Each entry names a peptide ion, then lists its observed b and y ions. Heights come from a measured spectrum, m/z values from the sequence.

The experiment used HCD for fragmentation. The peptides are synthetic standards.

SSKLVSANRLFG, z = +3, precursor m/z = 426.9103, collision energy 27
175.07:11 b(2)
223.11:32 y(2)
258.16:2 b(5)++
301.68:8 b(6)++
303.17:13 b(3)
336.19:2 y(3)
339.19:2 y(6)++
382.71:2 y(7)++
416.25:43 b(4)
472.27:71 b(9)++
492.29:15 y(4)
515.32:63 b(5)
528.81:54 b(10)++
552.83:12 y(10)++
596.35:9 y(11)++
602.35:23 b(6)
606.34:100 y(5)
673.39:3 b(7)
677.37:53 y(6)
764.40:54 y(7)
863.47:5 y(8)
976.56:5 y(9)

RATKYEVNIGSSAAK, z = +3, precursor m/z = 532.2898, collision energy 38
147.11:51 y(1)
218.15:49 y(2)
229.15:2 b(4)++
289.19:23 y(3)
310.68:19 b(5)++
317.18:2 y(7)++
329.19:30 b(3)
375.20:39 b(6)++
376.22:21 y(4)
424.73:27 b(7)++
457.29:41 b(4)
463.25:18 y(5)
481.76:17 b(8)++
520.27:100 y(6)
538.30:6 b(9)++
566.81:2 b(10)++
610.33:2 b(11)++
620.35:10 b(5)
633.36:30 y(7)
689.36:2 b(13)++
747.40:28 y(8)
749.39:29 b(6)
848.46:7 b(7)
962.51:10 b(8)
975.51:2 y(10)

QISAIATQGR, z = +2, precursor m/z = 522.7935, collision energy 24
175.12:6 y(1)
232.14:7 y(2)
242.15:28 b(2)
329.18:4 b(3)
360.20:10 y(3)
400.22:6 b(4)
402.22:4 y(8)++
461.25:29 y(4)
532.28:100 y(5)
645.37:39 y(6)
716.40:17 y(7)
870.47:2 b(9)
916.52:2 y(9)